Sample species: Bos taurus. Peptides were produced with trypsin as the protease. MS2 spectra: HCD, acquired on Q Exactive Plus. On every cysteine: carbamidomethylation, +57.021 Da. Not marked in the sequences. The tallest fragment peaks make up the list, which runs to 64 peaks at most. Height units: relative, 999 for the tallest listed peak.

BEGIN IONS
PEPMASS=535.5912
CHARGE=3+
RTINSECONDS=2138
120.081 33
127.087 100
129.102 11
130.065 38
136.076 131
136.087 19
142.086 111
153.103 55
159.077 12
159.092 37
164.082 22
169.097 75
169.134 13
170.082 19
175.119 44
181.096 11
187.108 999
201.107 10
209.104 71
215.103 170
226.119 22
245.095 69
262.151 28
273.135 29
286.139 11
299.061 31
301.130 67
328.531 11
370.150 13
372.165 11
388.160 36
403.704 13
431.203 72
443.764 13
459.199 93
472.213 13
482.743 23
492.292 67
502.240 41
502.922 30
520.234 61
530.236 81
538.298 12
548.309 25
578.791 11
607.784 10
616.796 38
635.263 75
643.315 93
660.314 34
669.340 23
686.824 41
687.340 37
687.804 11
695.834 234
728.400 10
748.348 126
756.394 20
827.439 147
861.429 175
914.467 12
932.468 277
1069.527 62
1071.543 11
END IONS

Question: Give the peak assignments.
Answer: 187.11 a2, 932.47 y8, 695.83 y12²⁺, 861.43 y7, 215.10 b2, 136.08 immonium Y, 748.35 y6, 459.20 internal ASYH, 635.26 y5, 209.10 internal HA, 301.13 internal YH, 1069.53 y9, 520.23 y4, 686.82 y12-H2O²⁺, 616.80 y10²⁺, 388.16 internal SYH, 660.31 y11²⁺, 273.14 internal YH-CO, 370.15 internal SYH-H2O, 159.08 internal AS, 372.17 internal YHA, 286.14 b3

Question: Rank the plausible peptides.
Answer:
- DVASYHALLDREES: 99%

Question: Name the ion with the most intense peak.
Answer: m/z 187.108, ion a2, the first 2 residues (DV), charge 1+, minus CO.

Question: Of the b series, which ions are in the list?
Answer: b2 and b3.

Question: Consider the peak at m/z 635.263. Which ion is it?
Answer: m/z 635.263, ion y5, the last 5 residues (DREES), charge 1+.

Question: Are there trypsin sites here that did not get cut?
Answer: Cleavage was missed after R11, for a total of 1.